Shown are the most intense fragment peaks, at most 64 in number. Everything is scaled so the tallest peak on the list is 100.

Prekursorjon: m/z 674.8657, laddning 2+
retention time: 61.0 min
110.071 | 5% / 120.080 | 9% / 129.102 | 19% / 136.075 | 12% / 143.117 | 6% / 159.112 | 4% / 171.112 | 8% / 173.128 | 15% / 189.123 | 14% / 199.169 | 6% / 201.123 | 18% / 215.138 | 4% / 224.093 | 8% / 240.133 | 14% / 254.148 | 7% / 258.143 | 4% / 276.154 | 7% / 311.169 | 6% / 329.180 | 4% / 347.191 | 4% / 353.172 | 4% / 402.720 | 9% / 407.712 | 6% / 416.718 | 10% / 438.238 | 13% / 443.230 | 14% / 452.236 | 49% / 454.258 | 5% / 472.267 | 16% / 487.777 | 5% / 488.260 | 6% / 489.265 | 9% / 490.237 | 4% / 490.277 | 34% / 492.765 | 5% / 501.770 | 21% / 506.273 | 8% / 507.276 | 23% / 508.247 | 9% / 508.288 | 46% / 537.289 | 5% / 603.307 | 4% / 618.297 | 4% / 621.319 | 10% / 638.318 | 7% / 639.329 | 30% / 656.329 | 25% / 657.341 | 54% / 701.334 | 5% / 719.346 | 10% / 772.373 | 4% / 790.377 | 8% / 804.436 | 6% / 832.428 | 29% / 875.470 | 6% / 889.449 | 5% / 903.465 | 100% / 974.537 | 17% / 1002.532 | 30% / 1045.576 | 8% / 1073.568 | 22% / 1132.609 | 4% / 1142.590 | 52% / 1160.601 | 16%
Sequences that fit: {"GGPRSYTIAVASLG": "99%"}
Molecular formula: C59H97N17O19; Theoretical neutral mass: 1347.7147 Da; Precursor error: +1.6 ppm; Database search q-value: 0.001; Protein's organism: Homo sapiens; Neutral mass: 1347.717 Da
Peak annotations:
110.071 | 5% "none" / 120.080 | 9% "none" / 129.102 | 19% "none" / 136.075 | 12% "imm. Y" / 143.117 | 6% "none" / 159.112 | 4% "none" / 171.112 | 8% "y2-H2O" / 173.128 | 15% "int(SL-CO)" / 189.123 | 14% "y2" / 199.169 | 6% "none" / 201.123 | 18% "int(SL)" / 215.138 | 4% "int(TI)" / 224.093 | 8% "none" / 240.133 | 14% "none" / 254.148 | 7% "none" / 258.143 | 4% "y3-H2O" / 276.154 | 7% "y3" / 311.169 | 6% "none" / 329.180 | 4% "y4-H2O" / 347.191 | 4% "y4" / 353.172 | 4% "none" / 402.720 | 9% "none" / 407.712 | 6% "b8-H2O(2+)" / 416.718 | 10% "b8(2+)" / 438.238 | 13% "none" / 443.230 | 14% "b9-H2O(2+)" / 452.236 | 49% "b9(2+)" / 454.258 | 5% "none" / 472.267 | 16% "none" / 487.777 | 5% "none" / 488.260 | 6% "none" / 489.265 | 9% "none" / 490.237 | 4% "none" / 490.277 | 34% "none" / 492.765 | 5% "b10-H2O(2+)" / 501.770 | 21% "b10(2+)" / 506.273 | 8% "none" / 507.276 | 23% "none" / 508.247 | 9% "int(RSYT)" / 508.288 | 46% "none" / 537.289 | 5% "b11(2+)" / 603.307 | 4% "none" / 618.297 | 4% "b6" / 621.319 | 10% "none" / 638.318 | 7% "none" / 639.329 | 30% "none" / 656.329 | 25% "none" / 657.341 | 54% "none" / 701.334 | 5% "b7-H2O" / 719.346 | 10% "b7" / 772.373 | 4% "none" / 790.377 | 8% "none" / 804.436 | 6% "a8" / 832.428 | 29% "b8" / 875.470 | 6% "a9" / 889.449 | 5% "none" / 903.465 | 100% "b9" / 974.537 | 17% "a10" / 1002.532 | 30% "b10" / 1045.576 | 8% "a11" / 1073.568 | 22% "b11" / 1132.609 | 4% "a12" / 1142.590 | 52% "b12-H2O" / 1160.601 | 16% "b12"

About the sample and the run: Biological source: Homo sapiens. The sample: material: tumor tissue; clinical group: clear cell renal cell carcinoma; extract: HLA class II peptides (Tü39 and L243 immunoprecipitation). The peptides were analyzed without enzymatic digestion. Fragmentation: HCD; instrument: LTQ Orbitrap.